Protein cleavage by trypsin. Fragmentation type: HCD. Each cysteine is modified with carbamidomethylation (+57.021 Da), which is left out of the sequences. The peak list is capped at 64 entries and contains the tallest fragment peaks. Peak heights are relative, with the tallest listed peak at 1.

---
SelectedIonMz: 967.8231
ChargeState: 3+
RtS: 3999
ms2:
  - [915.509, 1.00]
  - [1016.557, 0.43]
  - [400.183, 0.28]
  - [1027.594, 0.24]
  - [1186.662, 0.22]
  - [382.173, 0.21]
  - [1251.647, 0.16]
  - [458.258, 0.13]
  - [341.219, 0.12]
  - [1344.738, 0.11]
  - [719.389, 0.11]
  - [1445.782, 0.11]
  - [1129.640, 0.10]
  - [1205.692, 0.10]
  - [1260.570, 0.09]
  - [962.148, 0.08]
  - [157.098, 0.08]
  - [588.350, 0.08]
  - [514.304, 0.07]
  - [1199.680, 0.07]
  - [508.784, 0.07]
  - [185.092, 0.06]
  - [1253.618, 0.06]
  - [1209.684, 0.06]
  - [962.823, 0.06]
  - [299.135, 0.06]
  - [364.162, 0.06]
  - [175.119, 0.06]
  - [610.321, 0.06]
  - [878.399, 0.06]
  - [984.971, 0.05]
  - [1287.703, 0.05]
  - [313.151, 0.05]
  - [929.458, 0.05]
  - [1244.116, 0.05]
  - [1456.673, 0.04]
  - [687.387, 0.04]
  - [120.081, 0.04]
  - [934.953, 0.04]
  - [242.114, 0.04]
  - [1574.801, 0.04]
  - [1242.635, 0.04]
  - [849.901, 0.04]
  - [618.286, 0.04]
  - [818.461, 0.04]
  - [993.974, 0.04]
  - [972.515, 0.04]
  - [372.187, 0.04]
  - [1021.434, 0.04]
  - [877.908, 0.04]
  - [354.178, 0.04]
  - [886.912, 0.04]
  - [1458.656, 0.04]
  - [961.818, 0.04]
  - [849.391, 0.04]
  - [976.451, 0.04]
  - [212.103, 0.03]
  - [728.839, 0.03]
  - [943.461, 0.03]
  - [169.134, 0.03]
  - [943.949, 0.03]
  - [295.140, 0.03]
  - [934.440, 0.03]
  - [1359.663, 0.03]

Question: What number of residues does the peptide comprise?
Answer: 28 residues long.

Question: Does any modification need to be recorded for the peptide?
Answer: No reportable modification.

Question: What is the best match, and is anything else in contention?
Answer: SPGGTPLTNKENMETGTGLTPVMTQALR (prob. 0.99)

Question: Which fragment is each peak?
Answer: 915.51 [y8], 1016.56 [y9], 400.18 [b5], 1186.66 [y11], 382.17 [b5-H2O], 1251.65 [y23 2+], 458.26 [y8 2+], 1344.74 [y13], 719.39 [y6], 1445.78 [y14], 1129.64 [y10], 962.15 [precursor-NH3 3+], 157.10 [a2], 588.35 [y5], 508.78 [y9 2+], 185.09 [b2], 299.14 [b4], 175.12 [y1], 610.32 [b7], 878.40 [b18-NH3 2+], 984.97 [b20-H2O 2+], 1287.70 [y12], 313.15 [internal PGGT], 1456.67 [b14], 242.11 [b3], 1242.64 [y23-H2O 2+], 818.46 [y7], 993.97 [b20 2+], 372.19 [a5], 877.91 [b18-H2O 2+], 886.91 [b18 2+], 961.82 [precursor-H2O 3+], 849.39 [b17-H2O 2+], 212.10 [internal PGG], 728.84 [b14 2+], 943.46 [b19 2+], 934.44 [b19-H2O 2+]

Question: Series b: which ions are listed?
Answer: b2, b3, b4, b5, b7, b14, b18, b19 and b20.

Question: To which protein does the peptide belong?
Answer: Proline-rich protein 11 (PRR11, Q96HE9), residues 307 to 334.

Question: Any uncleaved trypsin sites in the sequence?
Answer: 1 left uncut: after K10.